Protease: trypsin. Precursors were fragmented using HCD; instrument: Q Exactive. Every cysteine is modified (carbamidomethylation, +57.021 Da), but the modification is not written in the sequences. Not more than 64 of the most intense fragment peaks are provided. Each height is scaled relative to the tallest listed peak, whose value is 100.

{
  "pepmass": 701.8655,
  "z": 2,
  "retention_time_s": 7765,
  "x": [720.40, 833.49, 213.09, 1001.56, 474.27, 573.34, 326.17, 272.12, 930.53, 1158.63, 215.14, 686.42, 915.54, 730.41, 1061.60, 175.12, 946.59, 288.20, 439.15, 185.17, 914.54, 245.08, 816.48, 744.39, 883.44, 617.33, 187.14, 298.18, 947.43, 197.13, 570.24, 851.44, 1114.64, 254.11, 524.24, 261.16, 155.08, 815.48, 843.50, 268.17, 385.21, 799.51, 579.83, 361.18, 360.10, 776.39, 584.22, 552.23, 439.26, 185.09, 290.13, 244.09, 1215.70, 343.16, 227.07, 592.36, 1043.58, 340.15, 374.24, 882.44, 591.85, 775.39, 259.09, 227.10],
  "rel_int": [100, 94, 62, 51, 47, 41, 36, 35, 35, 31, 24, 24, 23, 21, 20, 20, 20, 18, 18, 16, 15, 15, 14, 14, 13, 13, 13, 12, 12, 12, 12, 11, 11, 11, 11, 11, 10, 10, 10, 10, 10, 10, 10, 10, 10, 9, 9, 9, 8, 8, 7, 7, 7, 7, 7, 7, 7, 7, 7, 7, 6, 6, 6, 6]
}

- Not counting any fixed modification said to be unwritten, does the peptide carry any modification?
  No, none to report.

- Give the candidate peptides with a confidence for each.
  EDPDIIFVGEIR
Posterior probability: 99%

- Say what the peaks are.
  175.12: y1
288.20: y2
474.27: y4
573.34: y5
720.40: y6
833.49: y7
1061.60: y9
579.83: y10^2
245.08: b2
570.24: b5
815.48: y7-H2O
227.07: b2-H2O
439.15: b4-H2O
552.23: b5-H2O
185.09: int DP-CO
213.09: int DP
326.17: int PDI
Likely also present: STTIASIINEINK, charge 2, m/z 702.39; its peaks: y2 261.16, b3 290.13, y3 374.24, y5 617.33, y6 730.41, y7 843.50, y8 930.53, y9 1001.56, y10 1114.64, y11 1215.70